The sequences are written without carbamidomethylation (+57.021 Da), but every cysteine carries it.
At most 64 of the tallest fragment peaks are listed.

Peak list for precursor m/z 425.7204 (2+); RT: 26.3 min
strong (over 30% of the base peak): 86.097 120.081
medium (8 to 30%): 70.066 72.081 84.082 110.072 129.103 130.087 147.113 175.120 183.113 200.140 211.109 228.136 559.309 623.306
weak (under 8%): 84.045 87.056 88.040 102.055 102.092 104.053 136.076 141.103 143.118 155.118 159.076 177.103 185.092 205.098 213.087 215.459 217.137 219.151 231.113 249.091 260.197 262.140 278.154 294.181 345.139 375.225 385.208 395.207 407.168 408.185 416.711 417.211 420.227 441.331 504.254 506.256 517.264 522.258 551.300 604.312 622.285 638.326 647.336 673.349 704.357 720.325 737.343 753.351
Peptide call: LNTM(+15.99)LDK
Confidence: 0.99
PTMs: oxidation on M4
Formula: C35H63N9O13S
Calculated monoisotopic mass: 849.4266 Da
Mass error: -0.4 ppm
Share of listed intensity explained: 51%
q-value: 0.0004
Organism: Ectocarpus siliculosus
Precursor neutral mass: 849.426 Da
Order taken from the database: none
Labelled peaks:
84.08	K-NH3 immonium
86.10	L/I immonium
87.06	N immonium
88.04	D immonium
104.05	M immonium
129.10	y_1-H2O
130.09	y_1-NH3
147.11	y_1
200.14	a_2
211.11	b_2-NH3
228.14	b_2
249.09	int(TM(+15.99))
262.14	y_2
375.23	y_3
416.71	p-H2O^2+
417.21	p-NH3^2+
504.25	y_4-H2O
522.26	y_4
559.31	y_5-CH4SO
623.31	y_5
673.35	y_6-CH4SO
720.33	y_6-NH3
737.34	y_6

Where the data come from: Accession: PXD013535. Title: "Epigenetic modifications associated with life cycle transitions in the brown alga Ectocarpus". Derived from Ectocarpus siliculosus. Experimental condition: strain: Ec32; material: histones from isolated nuclei; extract: acid-extracted histones, SDS-PAGE gel band, protease digest. The sample was digested using trypsin. The mass spectrometer used was Q Exactive HF-X, with HCD as the fragmentation method.